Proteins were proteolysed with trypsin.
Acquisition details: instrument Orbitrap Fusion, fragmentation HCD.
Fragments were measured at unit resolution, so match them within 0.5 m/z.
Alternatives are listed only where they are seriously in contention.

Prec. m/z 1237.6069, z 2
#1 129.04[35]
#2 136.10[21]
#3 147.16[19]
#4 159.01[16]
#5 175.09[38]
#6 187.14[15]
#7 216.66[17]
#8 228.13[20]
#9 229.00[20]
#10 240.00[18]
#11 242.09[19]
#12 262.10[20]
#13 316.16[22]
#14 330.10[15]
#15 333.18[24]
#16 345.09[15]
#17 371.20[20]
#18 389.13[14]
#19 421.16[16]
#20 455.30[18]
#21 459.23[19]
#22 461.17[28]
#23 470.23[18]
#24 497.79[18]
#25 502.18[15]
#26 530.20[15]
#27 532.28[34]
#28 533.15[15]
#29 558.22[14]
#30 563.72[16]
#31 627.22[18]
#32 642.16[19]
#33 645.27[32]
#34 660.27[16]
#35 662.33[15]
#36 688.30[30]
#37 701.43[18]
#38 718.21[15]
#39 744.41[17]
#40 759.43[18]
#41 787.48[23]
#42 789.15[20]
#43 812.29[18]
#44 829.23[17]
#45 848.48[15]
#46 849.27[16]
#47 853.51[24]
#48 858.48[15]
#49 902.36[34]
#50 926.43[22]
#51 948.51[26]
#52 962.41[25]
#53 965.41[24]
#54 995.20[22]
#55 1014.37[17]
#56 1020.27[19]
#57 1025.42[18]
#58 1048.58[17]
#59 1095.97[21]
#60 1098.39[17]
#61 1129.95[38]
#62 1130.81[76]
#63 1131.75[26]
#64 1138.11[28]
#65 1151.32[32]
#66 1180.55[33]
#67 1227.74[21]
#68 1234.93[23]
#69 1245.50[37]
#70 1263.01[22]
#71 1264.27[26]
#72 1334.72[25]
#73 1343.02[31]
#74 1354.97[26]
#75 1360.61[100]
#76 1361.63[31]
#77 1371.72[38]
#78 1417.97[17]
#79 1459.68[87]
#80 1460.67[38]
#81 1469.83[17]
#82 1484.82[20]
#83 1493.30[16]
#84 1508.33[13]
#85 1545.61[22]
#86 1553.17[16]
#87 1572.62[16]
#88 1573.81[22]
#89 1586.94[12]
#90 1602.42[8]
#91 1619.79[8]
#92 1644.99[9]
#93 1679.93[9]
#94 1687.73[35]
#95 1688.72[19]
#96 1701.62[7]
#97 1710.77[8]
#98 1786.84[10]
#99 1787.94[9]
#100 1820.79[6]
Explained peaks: 159.01 Imm-W, 175.09 y1+, 262.10 y2+, 316.16 y3-NH3+, 333.18 y3+, 345.09 a4+, 461.17 y4+, 502.18 b5+, 532.28 y5+, 533.15 y5+ 13C, 645.27 y6+, 660.27 a6+, 688.30 b6+, 744.41 y7+, 759.43 a7+, 902.36 b8+, 1245.50 y11+, 1360.61 y12+, 1361.63 y12+ 13C, 1459.68 y13+, 1460.67 y13+ 13C, 1572.62 y14+, 1687.73 y15+, 1688.72 y15+ 13C, 1786.84 y16+, 1787.94 y16+ 13C
Best hit: LASTEWVDIVN[Deamidated]EENEVIAQASR (prob. 0.98)
Elemental formula: C106H168N28O40; Monoisotopic mass: 2473.1973 Da; Bonds covered: 14 of 21; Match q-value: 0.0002; Observed mass: 2473.199 Da